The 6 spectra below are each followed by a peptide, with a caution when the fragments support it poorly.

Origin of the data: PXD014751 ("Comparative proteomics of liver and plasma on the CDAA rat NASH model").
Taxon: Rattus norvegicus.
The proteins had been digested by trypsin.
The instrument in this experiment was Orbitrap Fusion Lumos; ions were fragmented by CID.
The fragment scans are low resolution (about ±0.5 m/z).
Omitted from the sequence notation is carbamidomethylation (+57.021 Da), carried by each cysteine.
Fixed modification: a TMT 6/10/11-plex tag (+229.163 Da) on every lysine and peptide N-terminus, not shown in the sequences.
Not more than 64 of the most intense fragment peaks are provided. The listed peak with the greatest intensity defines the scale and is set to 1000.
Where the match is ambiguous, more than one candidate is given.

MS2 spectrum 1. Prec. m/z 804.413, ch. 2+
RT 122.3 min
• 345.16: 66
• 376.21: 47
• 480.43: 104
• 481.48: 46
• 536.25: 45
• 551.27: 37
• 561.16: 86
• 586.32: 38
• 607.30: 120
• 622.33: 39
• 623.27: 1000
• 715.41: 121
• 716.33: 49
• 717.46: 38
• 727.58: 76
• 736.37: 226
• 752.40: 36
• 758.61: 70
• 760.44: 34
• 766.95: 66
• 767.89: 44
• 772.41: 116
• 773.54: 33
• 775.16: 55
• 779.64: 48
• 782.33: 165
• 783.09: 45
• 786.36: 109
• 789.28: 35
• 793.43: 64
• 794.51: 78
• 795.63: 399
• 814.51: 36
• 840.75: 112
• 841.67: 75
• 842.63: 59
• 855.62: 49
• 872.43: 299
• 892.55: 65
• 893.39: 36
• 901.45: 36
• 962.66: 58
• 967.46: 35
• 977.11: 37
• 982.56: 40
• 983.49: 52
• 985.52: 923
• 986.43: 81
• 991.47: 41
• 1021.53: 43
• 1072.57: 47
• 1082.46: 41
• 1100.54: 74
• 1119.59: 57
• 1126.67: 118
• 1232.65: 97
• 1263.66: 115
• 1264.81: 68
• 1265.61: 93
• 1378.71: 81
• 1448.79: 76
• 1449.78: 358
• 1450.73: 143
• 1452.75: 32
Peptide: DYDLPTGQISNR
Certainty: 0.99
Modified residues: only the fixed ones | Share of listed intensity explained: 51% | Organism: Rattus norvegicus | Observed mass: 1606.811 Da | Order not fixed by the main ion series: P5-G7, S10-R12
Matched peaks:
• 345.16: 66 b1
• 376.21: 47 y3
• 480.43: 104 ?
• 481.48: 46 ?
• 536.25: 45 ?
• 551.27: 37 ?
• 561.16: 86 ?
• 586.32: 38 ?
• 607.30: 120 ?
• 622.33: 39 ?
• 623.27: 1000 b3
• 715.41: 121 ?
• 716.33: 49 ?
• 717.46: 38 ?
• 727.58: 76 ?
• 736.37: 226 b4
• 752.40: 36 ?
• 758.61: 70 ?
• 760.44: 34 ?
• 766.95: 66 ?
• 767.89: 44 ?
• 772.41: 116 ?
• 773.54: 33 ?
• 775.16: 55 ?
• 779.64: 48 ?
• 782.33: 165 ?
• 783.09: 45 ?
• 786.36: 109 ?
• 789.28: 35 ?
• 793.43: 64 ?
• 794.51: 78 ?
• 795.63: 399 p-H2O(2+)
• 814.51: 36 ?
• 840.75: 112 ?
• 841.67: 75 ?
• 842.63: 59 ?
• 855.62: 49 ?
• 872.43: 299 y8
• 892.55: 65 ?
• 893.39: 36 ?
• 901.45: 36 ?
• 962.66: 58 ?
• 967.46: 35 y9-H2O
• 977.11: 37 ?
• 982.56: 40 ?
• 983.49: 52 ?
• 985.52: 923 y9
• 986.43: 81 y9 iso1
• 991.47: 41 b7
• 1021.53: 43 ?
• 1072.57: 47 ?
• 1082.46: 41 y10-H2O
• 1100.54: 74 y10
• 1119.59: 57 b8
• 1126.67: 118 ?
• 1232.65: 97 b9
• 1263.66: 115 y11
• 1264.81: 68 y11 iso1
• 1265.61: 93 ?
• 1378.71: 81 ?
• 1448.79: 76 ?
• 1449.78: 358 ?
• 1450.73: 143 ?
• 1452.75: 32 ?

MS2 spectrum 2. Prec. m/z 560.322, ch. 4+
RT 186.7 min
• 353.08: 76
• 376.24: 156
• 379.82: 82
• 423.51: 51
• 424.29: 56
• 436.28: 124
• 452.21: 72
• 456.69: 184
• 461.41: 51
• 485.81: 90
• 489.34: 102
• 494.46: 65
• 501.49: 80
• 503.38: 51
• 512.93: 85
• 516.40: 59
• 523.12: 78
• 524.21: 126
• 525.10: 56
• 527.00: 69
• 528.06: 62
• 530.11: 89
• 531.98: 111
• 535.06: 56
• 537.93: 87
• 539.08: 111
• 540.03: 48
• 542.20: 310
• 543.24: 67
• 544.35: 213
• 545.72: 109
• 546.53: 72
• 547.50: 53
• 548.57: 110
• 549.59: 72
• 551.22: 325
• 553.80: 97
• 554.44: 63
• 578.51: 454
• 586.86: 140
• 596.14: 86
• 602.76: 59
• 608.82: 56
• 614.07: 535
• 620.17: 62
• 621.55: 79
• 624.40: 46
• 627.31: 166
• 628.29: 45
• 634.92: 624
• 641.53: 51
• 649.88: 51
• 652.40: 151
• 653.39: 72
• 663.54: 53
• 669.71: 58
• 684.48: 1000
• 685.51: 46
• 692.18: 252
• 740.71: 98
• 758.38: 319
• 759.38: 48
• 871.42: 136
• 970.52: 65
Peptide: LLGNMIVIMM[Oxidation]GHHLGK
Certainty: 0.55
Alternative assignments: LLGNMIVIM[Oxidation]MGHHLGK (confidence 0.45)
Observed mass: 2237.259 Da
Matched peaks, taking the likeliest candidate:
• 353.08: 76 ?
• 376.24: 156 y1
• 379.82: 82 ?
• 423.51: 51 ?
• 424.29: 56 ?
• 436.28: 124 ?
• 452.21: 72 ?
• 456.69: 184 y10(3+)
• 461.41: 51 ?
• 485.81: 90 ?
• 489.34: 102 ?
• 494.46: 65 ?
• 501.49: 80 ?
• 503.38: 51 ?
• 512.93: 85 y7(2+)
• 516.40: 59 ?
• 523.12: 78 ?
• 524.21: 126 ?
• 525.10: 56 ?
• 527.00: 69 ?
• 528.06: 62 ?
• 530.11: 89 ?
• 531.98: 111 ?
• 535.06: 56 ?
• 537.93: 87 y12(3+)
• 539.08: 111 ?
• 540.03: 48 ?
• 542.20: 310 b8(2+)
• 543.24: 67 ?
• 544.35: 213 ?
• 545.72: 109 ?
• 546.53: 72 ?
• 547.50: 53 ?
• 548.57: 110 ?
• 549.59: 72 ?
• 551.22: 325 ?
• 553.80: 97 ?
• 554.44: 63 ?
• 578.51: 454 y8(2+)
• 586.86: 140 ?
• 596.14: 86 ?
• 602.76: 59 ?
• 608.82: 56 ?
• 614.07: 535 ?
• 620.17: 62 ?
• 621.55: 79 ?
• 624.40: 46 ?
• 627.31: 166 b4
• 628.29: 45 b4 iso1
• 634.92: 624 y9(2+)
• 641.53: 51 ?
• 649.88: 51 ?
• 652.40: 151 ?
• 653.39: 72 ?
• 663.54: 53 ?
• 669.71: 58 ?
• 684.48: 1000 y10(2+)
• 685.51: 46 ?
• 692.18: 252 ?
• 740.71: 98 ?
• 758.38: 319 b5
• 759.38: 48 b5 iso1
• 871.42: 136 b6
• 970.52: 65 b7

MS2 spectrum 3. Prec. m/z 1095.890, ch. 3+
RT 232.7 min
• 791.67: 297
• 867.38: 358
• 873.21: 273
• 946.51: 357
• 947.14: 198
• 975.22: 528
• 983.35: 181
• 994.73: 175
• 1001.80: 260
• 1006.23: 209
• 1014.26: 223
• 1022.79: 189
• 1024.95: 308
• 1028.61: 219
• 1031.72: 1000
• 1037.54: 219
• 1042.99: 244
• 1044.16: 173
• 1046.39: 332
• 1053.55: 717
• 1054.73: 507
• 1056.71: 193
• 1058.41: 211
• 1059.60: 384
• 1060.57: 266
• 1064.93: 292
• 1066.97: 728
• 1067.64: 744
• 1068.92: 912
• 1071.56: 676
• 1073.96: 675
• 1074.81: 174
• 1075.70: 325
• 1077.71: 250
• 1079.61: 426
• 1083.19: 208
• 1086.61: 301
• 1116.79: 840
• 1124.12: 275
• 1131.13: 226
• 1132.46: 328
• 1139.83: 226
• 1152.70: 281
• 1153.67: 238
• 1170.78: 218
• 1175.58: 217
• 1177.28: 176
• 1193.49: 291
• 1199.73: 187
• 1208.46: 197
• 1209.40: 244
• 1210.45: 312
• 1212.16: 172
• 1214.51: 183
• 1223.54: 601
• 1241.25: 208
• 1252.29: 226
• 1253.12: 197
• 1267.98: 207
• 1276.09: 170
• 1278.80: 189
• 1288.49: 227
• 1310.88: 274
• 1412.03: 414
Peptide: VCEHLNLLEEDYFGLAVWDSTTSK as its M+1 isotope
Certainty: 0.90
Modified residues: only the fixed ones | Share of listed intensity explained: 33% | Organism: Rattus norvegicus | Observed mass: 3284.648 Da (M+1 peak) | Order not fixed by the main ion series: V1-L8, E9-Y12, D19-S20, S23-K24
Matched peaks:
• 791.67: 297 ?
• 867.38: 358 y6
• 873.21: 273 b12(2+)
• 946.51: 357 b13(2+)
• 947.14: 198 ?
• 975.22: 528 b14(2+)
• 983.35: 181 ?
• 994.73: 175 ?
• 1001.80: 260 ?
• 1006.23: 209 ?
• 1014.26: 223 ?
• 1022.79: 189 ?
• 1024.95: 308 ?
• 1028.61: 219 ?
• 1031.72: 1000 b15(2+)
• 1037.54: 219 ?
• 1042.99: 244 ?
• 1044.16: 173 ?
• 1046.39: 332 ?
• 1053.55: 717 y7
• 1054.73: 507 y7 iso1
• 1056.71: 193 ?
• 1058.41: 211 ?
• 1059.60: 384 ?
• 1060.57: 266 ?
• 1064.93: 292 ?
• 1066.97: 728 b16(2+)
• 1067.64: 744 ?
• 1068.92: 912 ?
• 1071.56: 676 ?
• 1073.96: 675 ?
• 1074.81: 174 ?
• 1075.70: 325 ?
• 1077.71: 250 ?
• 1079.61: 426 ?
• 1083.19: 208 ?
• 1086.61: 301 ?
• 1116.79: 840 b17(2+)
• 1124.12: 275 ?
• 1131.13: 226 ?
• 1132.46: 328 ?
• 1139.83: 226 ?
• 1152.70: 281 ?
• 1153.67: 238 ?
• 1170.78: 218 ?
• 1175.58: 217 ?
• 1177.28: 176 ?
• 1193.49: 291 ?
• 1199.73: 187 ?
• 1208.46: 197 b8
• 1209.40: 244 y19(2+) or b18(2+)
• 1210.45: 312 ?
• 1212.16: 172 ?
• 1214.51: 183 ?
• 1223.54: 601 y9
• 1241.25: 208 ?
• 1252.29: 226 ?
• 1253.12: 197 ?
• 1267.98: 207 ?
• 1276.09: 170 ?
• 1278.80: 189 ?
• 1288.49: 227 ?
• 1310.88: 274 b20(2+)
• 1412.03: 414 b22(2+)

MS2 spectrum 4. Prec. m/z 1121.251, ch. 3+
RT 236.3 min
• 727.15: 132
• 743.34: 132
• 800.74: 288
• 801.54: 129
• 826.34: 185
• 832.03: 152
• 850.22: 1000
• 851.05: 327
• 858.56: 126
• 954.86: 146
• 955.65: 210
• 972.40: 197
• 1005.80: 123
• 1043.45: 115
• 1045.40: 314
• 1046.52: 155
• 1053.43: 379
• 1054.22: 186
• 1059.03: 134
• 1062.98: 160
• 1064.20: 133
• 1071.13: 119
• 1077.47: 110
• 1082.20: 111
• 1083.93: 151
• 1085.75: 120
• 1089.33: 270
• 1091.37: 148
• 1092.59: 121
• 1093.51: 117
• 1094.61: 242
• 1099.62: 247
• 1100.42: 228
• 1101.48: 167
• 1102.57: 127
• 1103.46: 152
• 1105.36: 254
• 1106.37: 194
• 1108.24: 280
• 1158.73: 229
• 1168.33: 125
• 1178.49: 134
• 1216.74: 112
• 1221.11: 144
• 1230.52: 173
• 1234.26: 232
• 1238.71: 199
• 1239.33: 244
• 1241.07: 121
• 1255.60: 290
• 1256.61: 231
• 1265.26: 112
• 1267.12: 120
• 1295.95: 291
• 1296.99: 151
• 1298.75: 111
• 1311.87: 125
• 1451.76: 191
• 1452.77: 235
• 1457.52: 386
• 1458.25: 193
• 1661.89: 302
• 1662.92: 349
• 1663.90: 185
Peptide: YAHMVDVGQVGVNVPIPVPLPM[Oxidation]FSFTGSR as its M+2 isotope
Certainty: 0.85
Modified residues: oxidation on M22 | Share of listed intensity explained: 29% | Organism: Rattus norvegicus | Observed mass: 3360.731 Da (M+2 peak) | Order not fixed by the main ion series: Y1-V5, D6-Q9, V10-V12, N13-V14, P15-I16, P17-V18, P19-L20, P21-R29
Matched peaks:
• 727.15: 132 ?
• 743.34: 132 b12(2+)
• 800.74: 288 ?
• 801.54: 129 ?
• 826.34: 185 ?
• 832.03: 152 ?
• 850.22: 1000 b14(2+)
• 851.05: 327 ?
• 858.56: 126 ?
• 954.86: 146 b16(2+)
• 955.65: 210 ?
• 972.40: 197 ?
• 1005.80: 123 ?
• 1043.45: 115 ?
• 1045.40: 314 y9
• 1046.52: 155 y9 iso1
• 1053.43: 379 b18(2+)
• 1054.22: 186 ?
• 1059.03: 134 ?
• 1062.98: 160 ?
• 1064.20: 133 ?
• 1071.13: 119 ?
• 1077.47: 110 ?
• 1082.20: 111 ?
• 1083.93: 151 ?
• 1085.75: 120 ?
• 1089.33: 270 ?
• 1091.37: 148 ?
• 1092.59: 121 ?
• 1093.51: 117 ?
• 1094.61: 242 ?
• 1099.62: 247 ?
• 1100.42: 228 ?
• 1101.48: 167 ?
• 1102.57: 127 ?
• 1103.46: 152 ?
• 1105.36: 254 ?
• 1106.37: 194 ?
• 1108.24: 280 ?
• 1158.73: 229 ?
• 1168.33: 125 ?
• 1178.49: 134 ?
• 1216.74: 112 ?
• 1221.11: 144 ?
• 1230.52: 173 b9
• 1234.26: 232 ?
• 1238.71: 199 ?
• 1239.33: 244 ?
• 1241.07: 121 ?
• 1255.60: 290 y11
• 1256.61: 231 y11 iso1
• 1265.26: 112 y24(2+)
• 1267.12: 120 ?
• 1295.95: 291 ?
• 1296.99: 151 ?
• 1298.75: 111 ?
• 1311.87: 125 ?
• 1451.76: 191 y13
• 1452.77: 235 ?
• 1457.52: 386 ?
• 1458.25: 193 ?
• 1661.89: 302 y15
• 1662.92: 349 y15 iso1
• 1663.90: 185 ?

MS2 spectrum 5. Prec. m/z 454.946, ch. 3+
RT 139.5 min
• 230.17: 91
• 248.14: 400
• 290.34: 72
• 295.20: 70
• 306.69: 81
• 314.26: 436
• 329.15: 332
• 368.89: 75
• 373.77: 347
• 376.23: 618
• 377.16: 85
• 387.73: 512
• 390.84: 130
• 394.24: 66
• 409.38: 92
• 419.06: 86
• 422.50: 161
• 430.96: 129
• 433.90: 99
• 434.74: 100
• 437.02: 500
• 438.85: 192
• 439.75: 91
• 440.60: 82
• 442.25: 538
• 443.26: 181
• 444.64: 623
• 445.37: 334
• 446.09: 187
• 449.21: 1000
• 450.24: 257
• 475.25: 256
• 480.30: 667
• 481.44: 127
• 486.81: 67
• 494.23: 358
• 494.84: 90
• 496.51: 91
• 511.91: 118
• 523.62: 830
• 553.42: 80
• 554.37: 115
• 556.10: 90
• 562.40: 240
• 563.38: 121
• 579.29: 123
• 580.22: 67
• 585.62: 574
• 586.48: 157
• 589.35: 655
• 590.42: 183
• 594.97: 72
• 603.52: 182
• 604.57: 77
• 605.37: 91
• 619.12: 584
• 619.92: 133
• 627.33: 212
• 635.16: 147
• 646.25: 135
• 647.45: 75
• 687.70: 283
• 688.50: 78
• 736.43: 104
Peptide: LHFFNVK
Certainty: 0.95
Modified residues: only the fixed ones | Share of listed intensity explained: 43% | Observed mass: 1361.816 Da | Order not fixed by the main ion series: L1-H2
Matched peaks:
• 230.17: 91 ?
• 248.14: 400 ?
• 290.34: 72 ?
• 295.20: 70 y3(2+)
• 306.69: 81 ?
• 314.26: 436 b3(2+)
• 329.15: 332 ?
• 368.89: 75 y4(2+)
• 373.77: 347 ?
• 376.23: 618 y1
• 377.16: 85 y1 iso1
• 387.73: 512 b4(2+)
• 390.84: 130 ?
• 394.24: 66 ?
• 409.38: 92 ?
• 419.06: 86 ?
• 422.50: 161 ?
• 430.96: 129 ?
• 433.90: 99 ?
• 434.74: 100 ?
• 437.02: 500 ?
• 438.85: 192 ?
• 439.75: 91 ?
• 440.60: 82 ?
• 442.25: 538 y5(2+)
• 443.26: 181 ?
• 444.64: 623 b5(2+)
• 445.37: 334 ?
• 446.09: 187 ?
• 449.21: 1000 p-H2O(3+)
• 450.24: 257 ?
• 475.25: 256 y2
• 480.30: 667 b2
• 481.44: 127 b2 iso1
• 486.81: 67 ?
• 494.23: 358 b6(2+)
• 494.84: 90 ?
• 496.51: 91 ?
• 511.91: 118 ?
• 523.62: 830 ?
• 553.42: 80 ?
• 554.37: 115 ?
• 556.10: 90 ?
• 562.40: 240 ?
• 563.38: 121 ?
• 579.29: 123 ?
• 580.22: 67 ?
• 585.62: 574 ?
• 586.48: 157 ?
• 589.35: 655 y3
• 590.42: 183 y3 iso1
• 594.97: 72 ?
• 603.52: 182 ?
• 604.57: 77 ?
• 605.37: 91 ?
• 619.12: 584 ?
• 619.92: 133 ?
• 627.33: 212 b3
• 635.16: 147 ?
• 646.25: 135 ?
• 647.45: 75 ?
• 687.70: 283 ?
• 688.50: 78 ?
• 736.43: 104 y4

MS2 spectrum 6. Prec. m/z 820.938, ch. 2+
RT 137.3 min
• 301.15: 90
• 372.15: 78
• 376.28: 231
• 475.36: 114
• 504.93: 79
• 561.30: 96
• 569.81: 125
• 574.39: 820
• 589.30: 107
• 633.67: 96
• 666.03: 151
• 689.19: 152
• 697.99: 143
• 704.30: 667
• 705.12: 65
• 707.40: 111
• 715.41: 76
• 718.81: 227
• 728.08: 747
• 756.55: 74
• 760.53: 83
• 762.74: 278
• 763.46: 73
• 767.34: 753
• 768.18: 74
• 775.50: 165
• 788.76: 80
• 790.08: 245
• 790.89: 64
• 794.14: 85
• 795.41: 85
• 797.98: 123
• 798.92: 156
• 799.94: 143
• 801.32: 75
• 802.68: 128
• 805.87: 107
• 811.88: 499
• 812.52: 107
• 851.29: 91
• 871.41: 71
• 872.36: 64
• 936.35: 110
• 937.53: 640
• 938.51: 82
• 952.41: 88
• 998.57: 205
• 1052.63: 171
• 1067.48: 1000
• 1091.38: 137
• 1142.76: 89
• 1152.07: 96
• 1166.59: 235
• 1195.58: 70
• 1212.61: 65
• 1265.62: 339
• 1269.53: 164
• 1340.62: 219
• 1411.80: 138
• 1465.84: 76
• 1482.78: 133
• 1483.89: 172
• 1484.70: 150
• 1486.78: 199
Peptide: AAGCDFTN[Deamidated]VVK
Certainty: 0.99
Modified residues: deamidation on N8 | Share of listed intensity explained: 48% | Observed mass: 1639.861 Da | Order not fixed by the main ion series: none
Matched peaks:
• 301.15: 90 b1
• 372.15: 78 b2
• 376.28: 231 y1
• 475.36: 114 y2
• 504.93: 79 ?
• 561.30: 96 a4
• 569.81: 125 ?
• 574.39: 820 y3
• 589.30: 107 b4
• 633.67: 96 ?
• 666.03: 151 ?
• 689.19: 152 ?
• 697.99: 143 ?
• 704.30: 667 b5
• 705.12: 65 b5 iso1
• 707.40: 111 ?
• 715.41: 76 ?
• 718.81: 227 ?
• 728.08: 747 ?
• 756.55: 74 ?
• 760.53: 83 ?
• 762.74: 278 ?
• 763.46: 73 ?
• 767.34: 753 ?
• 768.18: 74 ?
• 775.50: 165 ?
• 788.76: 80 ?
• 790.08: 245 ?
• 790.89: 64 ?
• 794.14: 85 ?
• 795.41: 85 ?
• 797.98: 123 ?
• 798.92: 156 ?
• 799.94: 143 ?
• 801.32: 75 ?
• 802.68: 128 ?
• 805.87: 107 ?
• 811.88: 499 p-H2O(2+)
• 812.52: 107 ?
• 851.29: 91 b6
• 871.41: 71 ?
• 872.36: 64 ?
• 936.35: 110 ?
• 937.53: 640 y6
• 938.51: 82 y6 iso1
• 952.41: 88 b7
• 998.57: 205 ?
• 1052.63: 171 y7
• 1067.48: 1000 b8
• 1091.38: 137 ?
• 1142.76: 89 ?
• 1152.07: 96 ?
• 1166.59: 235 b9
• 1195.58: 70 y8-NH3
• 1212.61: 65 y8
• 1265.62: 339 b10
• 1269.53: 164 y9
• 1340.62: 219 y10
• 1411.80: 138 ?
• 1465.84: 76 ?
• 1482.78: 133 ?
• 1483.89: 172 ?
• 1484.70: 150 ?
• 1486.78: 199 ?